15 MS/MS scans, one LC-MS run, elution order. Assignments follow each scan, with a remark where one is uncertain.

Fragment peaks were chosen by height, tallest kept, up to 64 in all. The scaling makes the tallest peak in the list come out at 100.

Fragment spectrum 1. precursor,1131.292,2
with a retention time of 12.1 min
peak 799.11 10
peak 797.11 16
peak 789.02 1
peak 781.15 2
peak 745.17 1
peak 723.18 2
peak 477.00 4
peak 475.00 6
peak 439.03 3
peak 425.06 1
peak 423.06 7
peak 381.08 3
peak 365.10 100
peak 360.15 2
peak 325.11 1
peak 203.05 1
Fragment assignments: no assignments
Best match: unknown

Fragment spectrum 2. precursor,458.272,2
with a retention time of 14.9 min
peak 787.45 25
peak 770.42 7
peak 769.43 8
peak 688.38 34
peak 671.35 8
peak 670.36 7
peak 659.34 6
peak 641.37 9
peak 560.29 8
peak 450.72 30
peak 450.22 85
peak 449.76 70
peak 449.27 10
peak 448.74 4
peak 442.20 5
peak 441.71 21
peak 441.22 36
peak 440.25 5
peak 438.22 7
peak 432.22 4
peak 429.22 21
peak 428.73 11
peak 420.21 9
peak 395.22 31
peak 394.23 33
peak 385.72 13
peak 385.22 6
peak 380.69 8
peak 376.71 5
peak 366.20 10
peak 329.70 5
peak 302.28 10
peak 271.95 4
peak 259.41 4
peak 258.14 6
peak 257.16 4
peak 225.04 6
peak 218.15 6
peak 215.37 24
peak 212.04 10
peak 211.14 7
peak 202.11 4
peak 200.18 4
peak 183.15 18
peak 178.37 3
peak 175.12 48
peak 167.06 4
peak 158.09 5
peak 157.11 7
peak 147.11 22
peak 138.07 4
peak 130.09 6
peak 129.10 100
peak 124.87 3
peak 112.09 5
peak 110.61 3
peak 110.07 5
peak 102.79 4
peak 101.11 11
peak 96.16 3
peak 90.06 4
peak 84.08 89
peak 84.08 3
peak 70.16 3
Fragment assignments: y1 = 147.11, y6 = 787.45, y6++ = 394.23, b2 = 257.16, b3 = 385.22, b5 = 641.37, b6 = 769.43, y1-H2O = 129.10, y1-NH3 = 130.09, y2-NH3 = 258.14, y6-NH3 = 770.42, y6-NH3++ = 385.72, b6-NH3++ = 376.71, a1 = 101.11, p-H2O++ = 449.27, p-NH3++ = 449.76, imm(K-NH3) = 84.08
Best match: KQQQKQK - tentative

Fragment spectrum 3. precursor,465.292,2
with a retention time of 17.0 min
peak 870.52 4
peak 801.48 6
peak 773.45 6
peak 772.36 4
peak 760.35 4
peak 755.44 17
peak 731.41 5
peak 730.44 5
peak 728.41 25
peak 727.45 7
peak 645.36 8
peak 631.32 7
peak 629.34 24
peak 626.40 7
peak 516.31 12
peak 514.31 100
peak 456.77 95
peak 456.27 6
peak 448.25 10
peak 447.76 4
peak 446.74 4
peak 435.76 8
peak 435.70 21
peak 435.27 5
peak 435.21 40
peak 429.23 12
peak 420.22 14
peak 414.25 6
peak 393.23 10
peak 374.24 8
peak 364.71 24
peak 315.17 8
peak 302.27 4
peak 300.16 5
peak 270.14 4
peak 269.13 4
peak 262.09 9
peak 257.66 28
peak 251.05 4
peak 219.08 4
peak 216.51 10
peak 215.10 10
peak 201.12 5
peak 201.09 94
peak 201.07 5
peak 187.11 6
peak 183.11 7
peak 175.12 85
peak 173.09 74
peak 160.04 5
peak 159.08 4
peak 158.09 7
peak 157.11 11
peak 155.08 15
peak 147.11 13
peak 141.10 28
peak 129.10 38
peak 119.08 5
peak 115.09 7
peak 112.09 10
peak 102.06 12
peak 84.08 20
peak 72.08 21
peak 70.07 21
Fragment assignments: y1 = 147.11, y4 = 374.24, y7 = 730.44, y8 = 801.48, y1-H2O = 129.10, y2-NH3 = 201.12, b2-NH3 = 183.11, imm(V) = 72.08, imm(K-NH3) = 84.08
Best match: KALKDVGAK - tentative
Further peaks fit a co-eluting peptide: AEVDPNKR/2 at m/z 464.75, with y1 = 175.12, b2 = 201.09, b3 = 300.16, y4 = 514.31, y5 = 629.34, y6 = 728.41

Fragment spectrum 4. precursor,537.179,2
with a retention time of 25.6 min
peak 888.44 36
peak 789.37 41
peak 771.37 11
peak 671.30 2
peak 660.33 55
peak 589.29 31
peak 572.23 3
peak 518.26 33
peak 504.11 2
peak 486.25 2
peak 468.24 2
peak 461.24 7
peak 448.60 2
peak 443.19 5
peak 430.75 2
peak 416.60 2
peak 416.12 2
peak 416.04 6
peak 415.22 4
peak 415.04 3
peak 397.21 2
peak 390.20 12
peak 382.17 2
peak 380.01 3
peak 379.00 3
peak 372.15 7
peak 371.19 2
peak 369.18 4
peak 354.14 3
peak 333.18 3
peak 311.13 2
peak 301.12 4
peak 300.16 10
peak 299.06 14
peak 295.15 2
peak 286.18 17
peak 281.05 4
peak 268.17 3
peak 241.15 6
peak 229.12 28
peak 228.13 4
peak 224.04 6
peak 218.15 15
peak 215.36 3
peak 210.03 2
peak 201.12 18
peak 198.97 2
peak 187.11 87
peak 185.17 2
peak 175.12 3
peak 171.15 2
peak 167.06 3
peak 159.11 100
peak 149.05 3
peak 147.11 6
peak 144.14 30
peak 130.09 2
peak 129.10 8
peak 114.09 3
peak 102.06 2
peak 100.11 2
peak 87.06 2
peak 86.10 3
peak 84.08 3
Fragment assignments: no assignments
Best match: no confident match
Some peaks fit a peptide that may have been co-isolated: SVVQAAGAGDAK/2 at m/z 537.28, with y1 = 147.11, b2 = 187.11, y2 = 218.15, b3 = 286.18, y3 = 333.18, y4 = 390.20, y5 = 461.24, y6 = 518.26, y7 = 589.29, y8 = 660.33

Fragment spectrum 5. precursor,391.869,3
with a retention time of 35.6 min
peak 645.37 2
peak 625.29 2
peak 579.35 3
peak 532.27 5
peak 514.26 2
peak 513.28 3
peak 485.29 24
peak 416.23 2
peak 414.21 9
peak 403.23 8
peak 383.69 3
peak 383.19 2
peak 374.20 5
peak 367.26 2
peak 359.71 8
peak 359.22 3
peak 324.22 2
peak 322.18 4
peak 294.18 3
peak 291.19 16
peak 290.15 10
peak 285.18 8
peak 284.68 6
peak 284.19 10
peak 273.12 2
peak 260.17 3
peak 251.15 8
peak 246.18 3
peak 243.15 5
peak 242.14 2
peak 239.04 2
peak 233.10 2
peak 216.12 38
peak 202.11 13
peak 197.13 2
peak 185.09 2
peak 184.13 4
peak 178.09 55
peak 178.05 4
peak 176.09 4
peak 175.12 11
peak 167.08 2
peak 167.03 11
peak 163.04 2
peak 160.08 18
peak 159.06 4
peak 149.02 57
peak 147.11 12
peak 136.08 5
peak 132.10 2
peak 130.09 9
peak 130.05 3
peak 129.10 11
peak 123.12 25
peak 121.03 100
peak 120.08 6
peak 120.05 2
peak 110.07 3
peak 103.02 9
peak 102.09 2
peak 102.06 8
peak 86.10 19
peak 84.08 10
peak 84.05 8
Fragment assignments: y1 = 175.12, y2 = 290.15, y3 = 403.23, y4 = 532.27, b2 = 251.15, b3 = 414.21, b4 = 513.28, y2-NH3 = 273.12, y4-H2O = 514.26, a4 = 485.29, imm(E-H2O) = 84.05, imm(L/I) = 86.10, imm(E) = 102.06, imm(H) = 110.07, imm(Y) = 136.08
Best match: LHYVEEIDR - fairly confident
Chemical formula: C52H80N14O17 | Monoisotopic mass: 1172.5826 Da | Protein match: Cytochrome c oxidase subunit Vb (COX5b, D8LFS3) | Residues: 117-125 | Order taken from the database: L1-H2

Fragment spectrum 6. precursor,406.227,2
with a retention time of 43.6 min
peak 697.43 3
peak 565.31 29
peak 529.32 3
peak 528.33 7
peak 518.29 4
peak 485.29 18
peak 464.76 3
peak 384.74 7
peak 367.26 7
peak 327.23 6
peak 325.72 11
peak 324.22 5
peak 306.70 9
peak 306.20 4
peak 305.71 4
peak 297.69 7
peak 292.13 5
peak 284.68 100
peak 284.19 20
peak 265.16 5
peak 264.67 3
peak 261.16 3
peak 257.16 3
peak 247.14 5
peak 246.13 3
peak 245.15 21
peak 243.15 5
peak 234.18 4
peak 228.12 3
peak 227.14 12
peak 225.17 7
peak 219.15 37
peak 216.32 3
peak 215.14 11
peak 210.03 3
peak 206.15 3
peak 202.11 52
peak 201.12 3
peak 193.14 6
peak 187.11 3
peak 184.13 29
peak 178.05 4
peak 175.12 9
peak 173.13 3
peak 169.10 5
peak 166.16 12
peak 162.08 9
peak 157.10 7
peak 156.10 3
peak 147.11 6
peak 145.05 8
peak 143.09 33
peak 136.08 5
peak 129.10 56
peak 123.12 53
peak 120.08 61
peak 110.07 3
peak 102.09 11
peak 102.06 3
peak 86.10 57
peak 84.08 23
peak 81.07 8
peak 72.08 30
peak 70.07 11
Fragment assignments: no assignments
Best match: no confident match

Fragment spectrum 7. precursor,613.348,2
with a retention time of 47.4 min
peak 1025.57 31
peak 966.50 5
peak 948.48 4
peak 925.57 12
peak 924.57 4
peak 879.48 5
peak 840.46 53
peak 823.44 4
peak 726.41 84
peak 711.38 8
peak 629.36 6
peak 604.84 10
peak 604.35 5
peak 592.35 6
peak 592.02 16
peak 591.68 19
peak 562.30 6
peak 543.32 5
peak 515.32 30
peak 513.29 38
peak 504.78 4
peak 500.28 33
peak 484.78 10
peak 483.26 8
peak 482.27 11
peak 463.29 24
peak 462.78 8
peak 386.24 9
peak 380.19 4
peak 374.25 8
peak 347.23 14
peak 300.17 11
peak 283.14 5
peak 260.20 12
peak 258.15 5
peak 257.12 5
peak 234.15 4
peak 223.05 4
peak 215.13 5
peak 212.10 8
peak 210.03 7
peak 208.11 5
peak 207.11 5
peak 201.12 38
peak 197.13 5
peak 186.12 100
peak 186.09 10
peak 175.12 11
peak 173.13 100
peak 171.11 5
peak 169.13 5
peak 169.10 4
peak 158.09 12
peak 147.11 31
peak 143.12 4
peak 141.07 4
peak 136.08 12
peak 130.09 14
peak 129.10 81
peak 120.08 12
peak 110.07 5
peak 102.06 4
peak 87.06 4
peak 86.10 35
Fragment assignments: no assignments
Best match: unassigned

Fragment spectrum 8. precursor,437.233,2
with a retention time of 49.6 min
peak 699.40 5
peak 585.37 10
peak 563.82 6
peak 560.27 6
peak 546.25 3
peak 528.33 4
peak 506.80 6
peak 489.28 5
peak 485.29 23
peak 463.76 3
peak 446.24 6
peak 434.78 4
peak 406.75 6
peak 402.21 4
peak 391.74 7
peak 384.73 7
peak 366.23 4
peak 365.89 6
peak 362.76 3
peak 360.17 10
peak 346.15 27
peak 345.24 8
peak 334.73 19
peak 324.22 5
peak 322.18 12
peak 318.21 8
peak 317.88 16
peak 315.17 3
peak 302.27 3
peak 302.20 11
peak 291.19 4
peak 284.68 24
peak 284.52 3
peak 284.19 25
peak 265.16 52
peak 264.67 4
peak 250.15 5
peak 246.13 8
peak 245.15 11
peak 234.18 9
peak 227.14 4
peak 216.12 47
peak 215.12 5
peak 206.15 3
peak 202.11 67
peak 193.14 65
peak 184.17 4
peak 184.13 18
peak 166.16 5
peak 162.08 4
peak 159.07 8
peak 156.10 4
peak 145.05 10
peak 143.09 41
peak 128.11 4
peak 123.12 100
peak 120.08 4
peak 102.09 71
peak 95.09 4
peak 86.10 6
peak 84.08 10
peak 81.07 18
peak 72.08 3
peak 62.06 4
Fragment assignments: no assignments
Best match: no reliable match

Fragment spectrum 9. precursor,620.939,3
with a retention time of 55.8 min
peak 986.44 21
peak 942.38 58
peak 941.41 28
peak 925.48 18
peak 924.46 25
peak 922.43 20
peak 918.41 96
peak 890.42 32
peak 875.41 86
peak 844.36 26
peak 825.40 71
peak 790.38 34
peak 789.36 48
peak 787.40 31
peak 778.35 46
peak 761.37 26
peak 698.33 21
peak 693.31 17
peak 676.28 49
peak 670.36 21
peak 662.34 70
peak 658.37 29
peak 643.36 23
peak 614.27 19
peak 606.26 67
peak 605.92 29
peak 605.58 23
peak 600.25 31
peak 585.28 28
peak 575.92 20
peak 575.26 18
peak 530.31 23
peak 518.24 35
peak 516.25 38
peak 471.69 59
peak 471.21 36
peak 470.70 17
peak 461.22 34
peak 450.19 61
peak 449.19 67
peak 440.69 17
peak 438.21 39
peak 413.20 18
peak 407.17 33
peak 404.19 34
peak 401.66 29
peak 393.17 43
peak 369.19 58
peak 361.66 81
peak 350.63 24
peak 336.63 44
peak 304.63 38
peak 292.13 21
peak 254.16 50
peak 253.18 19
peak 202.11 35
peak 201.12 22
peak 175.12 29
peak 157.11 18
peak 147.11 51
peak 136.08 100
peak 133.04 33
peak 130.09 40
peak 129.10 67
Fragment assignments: no assignments
Best match: unidentified

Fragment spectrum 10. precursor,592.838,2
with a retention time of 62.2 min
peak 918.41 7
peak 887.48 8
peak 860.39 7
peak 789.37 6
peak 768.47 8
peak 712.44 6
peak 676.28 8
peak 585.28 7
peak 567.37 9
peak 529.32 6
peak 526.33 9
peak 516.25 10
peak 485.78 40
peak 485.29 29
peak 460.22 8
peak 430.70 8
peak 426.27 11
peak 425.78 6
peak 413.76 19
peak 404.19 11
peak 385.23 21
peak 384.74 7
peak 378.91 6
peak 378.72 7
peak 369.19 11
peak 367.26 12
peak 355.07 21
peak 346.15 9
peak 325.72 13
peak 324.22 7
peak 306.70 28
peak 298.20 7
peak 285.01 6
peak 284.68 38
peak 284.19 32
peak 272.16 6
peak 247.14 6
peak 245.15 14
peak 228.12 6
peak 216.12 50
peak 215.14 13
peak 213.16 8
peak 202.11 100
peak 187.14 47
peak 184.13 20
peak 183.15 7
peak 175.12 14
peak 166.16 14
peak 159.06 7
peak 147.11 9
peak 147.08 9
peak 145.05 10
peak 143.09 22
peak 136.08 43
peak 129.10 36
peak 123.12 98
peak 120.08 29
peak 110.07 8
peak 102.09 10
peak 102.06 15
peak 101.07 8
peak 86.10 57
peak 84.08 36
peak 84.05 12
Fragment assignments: no assignments
Best match: none found

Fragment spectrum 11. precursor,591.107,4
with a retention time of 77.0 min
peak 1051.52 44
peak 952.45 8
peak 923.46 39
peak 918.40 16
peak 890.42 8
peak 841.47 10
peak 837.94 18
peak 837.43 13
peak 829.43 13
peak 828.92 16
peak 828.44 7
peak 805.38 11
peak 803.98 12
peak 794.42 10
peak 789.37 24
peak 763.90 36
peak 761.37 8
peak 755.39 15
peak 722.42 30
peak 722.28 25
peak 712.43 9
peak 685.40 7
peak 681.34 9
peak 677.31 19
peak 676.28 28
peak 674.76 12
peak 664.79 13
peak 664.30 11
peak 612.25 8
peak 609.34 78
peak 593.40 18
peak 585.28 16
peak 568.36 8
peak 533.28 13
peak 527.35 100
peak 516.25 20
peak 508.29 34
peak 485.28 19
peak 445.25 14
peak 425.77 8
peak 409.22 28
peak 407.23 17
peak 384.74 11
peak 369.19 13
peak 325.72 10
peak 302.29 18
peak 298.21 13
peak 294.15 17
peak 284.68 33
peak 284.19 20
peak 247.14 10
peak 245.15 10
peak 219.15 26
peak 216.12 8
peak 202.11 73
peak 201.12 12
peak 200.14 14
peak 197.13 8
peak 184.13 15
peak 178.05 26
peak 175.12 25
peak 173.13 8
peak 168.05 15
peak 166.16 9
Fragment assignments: no assignments
Best match: no confident match
Some peaks fit a peptide that may have been co-isolated: VFYRDIEQLTVYAR/3 at m/z 591.65, with y1 = 175.12, b2 = 247.14, y3 = 409.22, y4 = 508.29, y5 = 609.34, b5 = 681.34, y6 = 722.42, b6 = 794.42, b8 = 1051.52

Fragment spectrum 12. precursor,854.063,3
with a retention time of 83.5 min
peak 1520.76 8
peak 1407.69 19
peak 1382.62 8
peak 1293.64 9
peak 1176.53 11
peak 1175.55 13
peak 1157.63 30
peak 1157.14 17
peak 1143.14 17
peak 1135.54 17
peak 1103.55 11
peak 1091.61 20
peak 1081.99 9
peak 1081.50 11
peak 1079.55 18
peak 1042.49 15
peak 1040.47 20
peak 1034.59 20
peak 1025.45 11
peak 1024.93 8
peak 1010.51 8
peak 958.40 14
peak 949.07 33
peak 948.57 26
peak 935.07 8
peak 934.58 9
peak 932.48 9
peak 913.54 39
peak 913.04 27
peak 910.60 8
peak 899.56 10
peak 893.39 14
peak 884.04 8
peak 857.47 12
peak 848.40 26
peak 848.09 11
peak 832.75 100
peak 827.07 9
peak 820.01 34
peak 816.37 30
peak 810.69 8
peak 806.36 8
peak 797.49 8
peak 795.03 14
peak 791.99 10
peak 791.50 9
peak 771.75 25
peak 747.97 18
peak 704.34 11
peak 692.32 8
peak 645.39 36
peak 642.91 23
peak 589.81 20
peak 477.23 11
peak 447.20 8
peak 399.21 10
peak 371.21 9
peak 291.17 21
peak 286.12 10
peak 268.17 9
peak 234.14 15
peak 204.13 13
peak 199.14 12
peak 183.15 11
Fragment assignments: no assignments
Best match: not identified
Some peaks fit a peptide that may have been co-isolated: RGMSIM[Oxidation]NSFINDVFERVAGESGK/3 at m/z 854.08, with y2 = 204.13, y3 = 291.17, y5 = 477.23, b6 = 692.32, b8 = 893.39, y9 = 932.48, b9 = 1040.47, y10 = 1079.55, y12 = 1293.64, b12 = 1382.62, y13 = 1407.69, y14 = 1520.76

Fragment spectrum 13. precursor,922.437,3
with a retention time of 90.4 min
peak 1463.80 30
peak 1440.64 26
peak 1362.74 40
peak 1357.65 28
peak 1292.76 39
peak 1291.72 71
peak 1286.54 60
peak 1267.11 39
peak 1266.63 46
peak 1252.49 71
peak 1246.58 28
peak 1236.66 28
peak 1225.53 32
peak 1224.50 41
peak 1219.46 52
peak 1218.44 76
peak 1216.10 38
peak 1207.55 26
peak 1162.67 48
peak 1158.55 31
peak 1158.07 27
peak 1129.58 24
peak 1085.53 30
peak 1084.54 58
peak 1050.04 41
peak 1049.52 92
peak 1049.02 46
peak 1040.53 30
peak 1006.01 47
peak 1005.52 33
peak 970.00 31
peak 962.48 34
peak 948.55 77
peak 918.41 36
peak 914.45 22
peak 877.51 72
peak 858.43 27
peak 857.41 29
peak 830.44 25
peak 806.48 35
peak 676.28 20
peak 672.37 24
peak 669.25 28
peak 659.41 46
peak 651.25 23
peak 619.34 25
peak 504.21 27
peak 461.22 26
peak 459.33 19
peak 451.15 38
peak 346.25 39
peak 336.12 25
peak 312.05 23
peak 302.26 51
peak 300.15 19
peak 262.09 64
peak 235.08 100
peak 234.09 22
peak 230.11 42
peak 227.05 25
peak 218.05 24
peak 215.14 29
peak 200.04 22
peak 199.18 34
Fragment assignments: no assignments
Best match: no confident match

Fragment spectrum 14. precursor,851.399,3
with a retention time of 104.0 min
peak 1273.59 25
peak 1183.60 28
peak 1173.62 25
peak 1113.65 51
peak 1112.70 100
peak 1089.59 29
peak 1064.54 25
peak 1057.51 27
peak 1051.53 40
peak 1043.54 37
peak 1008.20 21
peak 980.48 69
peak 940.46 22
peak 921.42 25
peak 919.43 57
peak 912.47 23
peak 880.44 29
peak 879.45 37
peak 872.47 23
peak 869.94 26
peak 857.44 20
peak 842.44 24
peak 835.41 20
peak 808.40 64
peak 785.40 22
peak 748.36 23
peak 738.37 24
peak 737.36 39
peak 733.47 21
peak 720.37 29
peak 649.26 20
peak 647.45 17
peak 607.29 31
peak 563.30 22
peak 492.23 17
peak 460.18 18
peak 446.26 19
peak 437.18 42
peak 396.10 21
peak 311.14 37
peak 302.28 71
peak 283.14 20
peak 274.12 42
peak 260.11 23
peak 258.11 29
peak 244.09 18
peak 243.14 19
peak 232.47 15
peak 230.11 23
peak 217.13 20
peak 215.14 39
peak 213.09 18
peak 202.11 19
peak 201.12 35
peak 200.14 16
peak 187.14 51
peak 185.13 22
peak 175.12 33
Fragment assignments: no assignments
Best match: no confident match

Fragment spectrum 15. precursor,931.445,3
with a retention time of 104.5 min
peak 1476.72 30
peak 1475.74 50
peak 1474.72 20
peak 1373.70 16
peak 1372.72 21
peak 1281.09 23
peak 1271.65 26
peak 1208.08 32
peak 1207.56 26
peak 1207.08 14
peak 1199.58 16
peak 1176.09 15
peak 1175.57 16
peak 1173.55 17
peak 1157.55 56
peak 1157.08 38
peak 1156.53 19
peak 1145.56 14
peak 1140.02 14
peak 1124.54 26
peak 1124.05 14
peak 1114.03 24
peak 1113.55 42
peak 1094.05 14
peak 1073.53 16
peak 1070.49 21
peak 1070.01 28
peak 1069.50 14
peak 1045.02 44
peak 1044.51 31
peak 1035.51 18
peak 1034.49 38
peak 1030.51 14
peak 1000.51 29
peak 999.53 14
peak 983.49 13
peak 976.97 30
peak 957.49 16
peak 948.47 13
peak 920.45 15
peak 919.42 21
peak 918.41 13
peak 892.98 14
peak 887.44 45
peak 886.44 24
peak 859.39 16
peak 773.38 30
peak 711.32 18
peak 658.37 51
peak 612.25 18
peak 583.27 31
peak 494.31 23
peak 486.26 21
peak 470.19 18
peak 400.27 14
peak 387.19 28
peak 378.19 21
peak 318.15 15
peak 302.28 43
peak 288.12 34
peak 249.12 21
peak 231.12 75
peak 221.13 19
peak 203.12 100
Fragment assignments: no assignments
Best match: unassigned

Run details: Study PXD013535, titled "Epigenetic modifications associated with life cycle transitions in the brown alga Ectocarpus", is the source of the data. Source species: Ectocarpus siliculosus. Sample details: strain: Ec32; material: histones from isolated nuclei; extract: acid-extracted histones, SDS-PAGE gel band, protease digest. Protease: trypsin. MS2 spectra: HCD, acquired on Q Exactive HF-X.